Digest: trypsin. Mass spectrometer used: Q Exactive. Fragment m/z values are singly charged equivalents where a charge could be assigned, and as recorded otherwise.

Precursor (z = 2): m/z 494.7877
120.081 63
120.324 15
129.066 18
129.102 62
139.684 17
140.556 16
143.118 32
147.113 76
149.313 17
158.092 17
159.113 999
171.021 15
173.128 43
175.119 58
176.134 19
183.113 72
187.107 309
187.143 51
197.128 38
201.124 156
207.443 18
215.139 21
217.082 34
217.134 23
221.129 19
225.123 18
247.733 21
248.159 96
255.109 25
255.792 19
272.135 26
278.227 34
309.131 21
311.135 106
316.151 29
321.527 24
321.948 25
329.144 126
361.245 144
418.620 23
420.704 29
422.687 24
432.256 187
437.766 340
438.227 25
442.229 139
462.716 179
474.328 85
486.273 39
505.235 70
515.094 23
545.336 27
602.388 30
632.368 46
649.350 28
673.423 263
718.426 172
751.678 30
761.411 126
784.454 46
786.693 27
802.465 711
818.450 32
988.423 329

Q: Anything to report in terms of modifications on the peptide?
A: No, none.

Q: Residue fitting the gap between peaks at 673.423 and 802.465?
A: Gap 129.042: glutamate (E), residue mass 129.043.

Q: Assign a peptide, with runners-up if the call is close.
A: SVEAQILTK
Certainty: 0.99
Other contenders: none close

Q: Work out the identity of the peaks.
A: 129.10 is y1-H2O | 147.11 is y1 | 159.11 is a2 | 187.11 is b2 | 187.14 is int. LT-CO | 197.13 is int. LT-H2O | 215.14 is int. LT | 248.16 is y2 | 311.14 is int. EAQ-H2O | 316.15 is b3 | 329.14 is int. EAQ | 361.25 is y3 | 442.23 is int. EAQI | 474.33 is y4 | 486.27 is parent-NH3^2+ | 602.39 is y5 | 673.42 is y6 | 784.45 is y7-H2O | 802.47 is y7

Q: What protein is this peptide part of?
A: Chaperone protein dnaJ 16 (ATJ16, Q8VXV4), residues 299 to 307 (not unique: other genes encoding it, 1).

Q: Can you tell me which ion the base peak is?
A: Peak m/z 159.113 -> a2: the first 2 residues (SV), charge 1+, minus CO.

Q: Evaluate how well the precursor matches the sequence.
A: The mass error is +0.8 ppm, as the calculated m/z is 494.7873.

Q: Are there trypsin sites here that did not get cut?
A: No missed sites.